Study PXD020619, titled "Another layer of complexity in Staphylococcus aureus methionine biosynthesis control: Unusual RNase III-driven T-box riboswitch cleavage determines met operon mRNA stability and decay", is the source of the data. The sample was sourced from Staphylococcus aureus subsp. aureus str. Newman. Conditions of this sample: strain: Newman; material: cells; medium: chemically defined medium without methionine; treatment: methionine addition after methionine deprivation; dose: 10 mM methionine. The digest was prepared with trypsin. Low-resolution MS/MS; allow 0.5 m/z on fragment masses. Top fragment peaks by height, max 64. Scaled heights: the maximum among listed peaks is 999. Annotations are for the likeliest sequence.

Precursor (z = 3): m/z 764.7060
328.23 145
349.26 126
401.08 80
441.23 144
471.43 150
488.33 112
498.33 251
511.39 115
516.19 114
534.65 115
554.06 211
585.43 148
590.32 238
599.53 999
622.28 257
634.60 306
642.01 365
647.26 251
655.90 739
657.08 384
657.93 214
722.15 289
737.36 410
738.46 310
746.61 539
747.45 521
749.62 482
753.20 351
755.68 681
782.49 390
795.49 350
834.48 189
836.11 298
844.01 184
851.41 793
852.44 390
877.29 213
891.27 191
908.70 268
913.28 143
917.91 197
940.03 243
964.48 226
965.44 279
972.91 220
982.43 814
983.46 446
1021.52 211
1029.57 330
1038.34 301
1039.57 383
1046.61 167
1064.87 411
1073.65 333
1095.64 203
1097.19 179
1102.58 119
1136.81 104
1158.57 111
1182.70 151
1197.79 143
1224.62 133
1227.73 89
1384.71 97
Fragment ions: 349.26 [y3 +MAK], 622.28 [y6 +DGT], 737.36 [y7 +D], 851.41 [y8 +N], 982.43 [y9 +M], 1095.64 [y10 +I], 1224.62 [y11 +E], 1384.71 [y12 +C(+57.02)], 749.62 [y13++ +I], 1039.57 [y20++], 471.43 [b5], 795.49 [b9], 908.70 [b10 +I], 534.65 [b11++ +C(+57.02)], 1197.79 [b12 +E], 599.53 [b12++], 655.90 [b13++ +I], 836.11 [b16++ +MND], 972.91 [b19++ +DGT], 1038.34 [b20++ +M], 1073.65 [b21++ +A], 965.44 [y9-NH3], 590.32 [b12-H2O++], 852.44 [y8 isotope], 983.46 [y9 isotope]
Best match: LTGAKPAGVIC(+57.02)EIMNDDGTMAK (99%)
PTMs: carbamidomethylation on C11 | Mass error: +0.1 ppm | Explained intensity: 49% | Bond coverage: 13 of 21 | Protein match: Riboflavin biosynthesis protein RibBA (ribBA, Q99TA0) | Taxon: Staphylococcus aureus